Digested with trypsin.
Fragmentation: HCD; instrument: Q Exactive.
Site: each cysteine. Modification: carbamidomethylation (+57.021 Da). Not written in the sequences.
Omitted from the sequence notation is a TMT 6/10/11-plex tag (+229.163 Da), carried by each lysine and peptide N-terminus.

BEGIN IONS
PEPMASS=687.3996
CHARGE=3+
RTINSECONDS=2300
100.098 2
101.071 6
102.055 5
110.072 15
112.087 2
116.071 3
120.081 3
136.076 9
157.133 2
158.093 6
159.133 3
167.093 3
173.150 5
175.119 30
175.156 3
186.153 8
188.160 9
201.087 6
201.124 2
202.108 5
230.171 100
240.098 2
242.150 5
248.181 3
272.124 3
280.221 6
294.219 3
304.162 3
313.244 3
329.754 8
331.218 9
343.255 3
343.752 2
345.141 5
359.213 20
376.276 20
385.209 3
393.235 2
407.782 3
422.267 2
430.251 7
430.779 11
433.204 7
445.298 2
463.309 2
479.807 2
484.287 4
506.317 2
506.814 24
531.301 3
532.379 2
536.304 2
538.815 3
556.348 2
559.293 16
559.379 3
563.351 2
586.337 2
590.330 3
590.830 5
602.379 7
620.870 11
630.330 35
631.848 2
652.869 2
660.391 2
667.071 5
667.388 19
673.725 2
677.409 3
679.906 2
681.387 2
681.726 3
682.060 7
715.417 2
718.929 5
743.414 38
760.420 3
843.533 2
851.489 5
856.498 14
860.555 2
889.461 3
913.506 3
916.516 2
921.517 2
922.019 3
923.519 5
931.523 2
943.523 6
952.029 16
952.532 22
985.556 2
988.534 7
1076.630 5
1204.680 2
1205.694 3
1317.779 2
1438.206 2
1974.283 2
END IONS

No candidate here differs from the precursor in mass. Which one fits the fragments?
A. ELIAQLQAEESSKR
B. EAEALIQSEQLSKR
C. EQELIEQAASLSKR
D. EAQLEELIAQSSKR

Choice B, EAEALIQSEQLSKR. Matched b and y ions by option: 5 for A, 15 for B, 5 for C and 6 for D.

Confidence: very high, 99%
Peak identities: {"175.119": "y1", "532.379": "y2", "860.555": "y5", "430.779": "y5(2+)", "1076.630": "y7", "538.815": "y7(2+)", "1204.680": "y8", "1317.779": "y9", "851.489": "y13(2+)", "359.213": "b1", "430.251": "b2", "559.293": "b3", "630.330": "b4", "743.414": "b5", "856.498": "b6", "158.093": "y1-17", "602.379": "y3-17", "843.533": "y5-17", "422.267": "y5-17(2+)", "331.218": "a1", "531.301": "a3", "715.417": "a5", "681.387": "parent-18(3+)", "681.726": "parent-17(3+)", "272.124": "internal-AEA", "345.141": "internal-QSE", "385.209": "internal-AEAL", "101.071": "imm. Q", "102.055": "imm. E", "112.087": "imm. R-17", "230.171": "intact tag"}